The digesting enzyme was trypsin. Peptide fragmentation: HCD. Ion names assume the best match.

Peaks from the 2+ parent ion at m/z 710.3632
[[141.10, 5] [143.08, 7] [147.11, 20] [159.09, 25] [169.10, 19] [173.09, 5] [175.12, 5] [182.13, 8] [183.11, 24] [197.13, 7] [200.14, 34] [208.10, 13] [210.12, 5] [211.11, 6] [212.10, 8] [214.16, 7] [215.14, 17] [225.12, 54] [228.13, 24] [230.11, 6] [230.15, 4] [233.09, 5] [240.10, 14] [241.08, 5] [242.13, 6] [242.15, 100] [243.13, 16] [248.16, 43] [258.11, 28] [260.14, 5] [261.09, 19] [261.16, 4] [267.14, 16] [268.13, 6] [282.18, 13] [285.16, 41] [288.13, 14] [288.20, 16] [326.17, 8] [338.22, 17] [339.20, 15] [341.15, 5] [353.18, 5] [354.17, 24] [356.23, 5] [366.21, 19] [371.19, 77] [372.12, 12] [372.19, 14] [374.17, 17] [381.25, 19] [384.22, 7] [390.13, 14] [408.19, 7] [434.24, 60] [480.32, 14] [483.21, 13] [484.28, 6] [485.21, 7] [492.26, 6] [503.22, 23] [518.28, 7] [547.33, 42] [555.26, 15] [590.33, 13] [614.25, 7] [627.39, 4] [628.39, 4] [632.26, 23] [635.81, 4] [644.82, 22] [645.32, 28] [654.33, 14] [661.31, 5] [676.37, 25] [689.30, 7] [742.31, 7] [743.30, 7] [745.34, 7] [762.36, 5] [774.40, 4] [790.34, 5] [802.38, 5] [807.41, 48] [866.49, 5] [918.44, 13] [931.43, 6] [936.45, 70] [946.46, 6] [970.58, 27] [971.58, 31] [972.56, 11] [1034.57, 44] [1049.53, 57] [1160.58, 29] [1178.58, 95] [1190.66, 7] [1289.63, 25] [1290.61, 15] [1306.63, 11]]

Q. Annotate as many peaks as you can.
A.
m/z 147.11: y1+
m/z 159.09: imm W
m/z 214.16: a2+
m/z 215.14: internal EI-CO
m/z 225.12: b2-NH3+
m/z 230.11: internal QE-CO
m/z 230.15: y2-H2O+
m/z 233.09: internal EM-CO
m/z 240.10: internal QE-H2O
m/z 242.15: b2+
m/z 243.13: internal EI
m/z 248.16: y2+
m/z 258.11: internal QE
m/z 260.14: internal WT-CO
m/z 261.09: internal EM
m/z 288.13: internal WT
m/z 353.18: b3-H2O+
m/z 354.17: b3-NH3+
m/z 371.19: b3+
m/z 372.12: internal EME-H2O
m/z 374.17: internal IEM
m/z 390.13: internal EME
m/z 434.24: y3+
m/z 484.28: b4+
m/z 503.22: internal EIEM
m/z 547.33: y4+
m/z 644.82: y10-H2O++
m/z 645.32: y10-H2O++ 13C
m/z 676.37: y5+
m/z 807.41: y6+
m/z 918.44: y7-H2O+
m/z 936.45: y7+
m/z 1049.53: y8+
m/z 1178.58: y9+
m/z 1306.63: y10+

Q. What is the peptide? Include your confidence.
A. IQEIEMELWTK
Posterior probability: 99%
Apparently also in the isolation window: QVGVPALVVFM[Oxidation]NK/2 at m/z 709.40, with b2+ 228.13, y2+ 261.16, b3+ 285.16, b4+ 384.22, y3+ 408.19, y4+ 555.26, y5+ 654.33, y9+ 1034.57, y11+ 1190.66